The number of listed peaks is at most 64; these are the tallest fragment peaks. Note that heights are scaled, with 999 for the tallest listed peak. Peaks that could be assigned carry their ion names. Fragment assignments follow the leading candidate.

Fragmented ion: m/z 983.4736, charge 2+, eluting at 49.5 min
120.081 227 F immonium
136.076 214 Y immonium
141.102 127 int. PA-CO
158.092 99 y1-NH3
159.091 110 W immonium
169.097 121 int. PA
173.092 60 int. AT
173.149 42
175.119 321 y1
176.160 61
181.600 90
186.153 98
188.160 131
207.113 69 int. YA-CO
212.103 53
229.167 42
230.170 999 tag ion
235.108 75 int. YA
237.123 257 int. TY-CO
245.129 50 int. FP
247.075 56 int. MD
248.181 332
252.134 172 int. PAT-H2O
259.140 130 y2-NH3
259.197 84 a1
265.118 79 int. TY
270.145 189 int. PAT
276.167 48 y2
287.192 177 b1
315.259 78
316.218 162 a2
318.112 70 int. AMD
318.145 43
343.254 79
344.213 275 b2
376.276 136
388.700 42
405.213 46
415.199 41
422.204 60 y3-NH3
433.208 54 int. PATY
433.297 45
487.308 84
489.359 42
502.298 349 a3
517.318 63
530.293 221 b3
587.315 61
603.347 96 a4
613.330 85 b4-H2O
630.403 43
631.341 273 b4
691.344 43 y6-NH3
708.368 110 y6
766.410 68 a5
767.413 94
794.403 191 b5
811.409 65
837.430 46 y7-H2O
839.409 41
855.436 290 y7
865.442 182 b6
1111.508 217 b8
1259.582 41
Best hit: [TMT6plex]-GGWTYAMDFPATYTR, high
Mass error: +1.7 ppm
Share of listed intensity explained: 77%
Bond coverage: 10 of 14
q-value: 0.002
Protein: Tectonin beta-propeller repeat-containing protein 1 (Tecpr1, Q3ZBA0)
Stretches of unproven order: M7-D8, P10-Y13

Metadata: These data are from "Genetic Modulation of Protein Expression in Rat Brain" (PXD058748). Species of origin: Rattus norvegicus. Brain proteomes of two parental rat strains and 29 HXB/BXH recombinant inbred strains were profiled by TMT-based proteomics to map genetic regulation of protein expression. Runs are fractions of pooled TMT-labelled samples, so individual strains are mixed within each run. The sample: material: whole brain. Proteolysis: trypsin. The mass spectrometer used was Orbitrap Fusion, with HCD as the fragmentation method.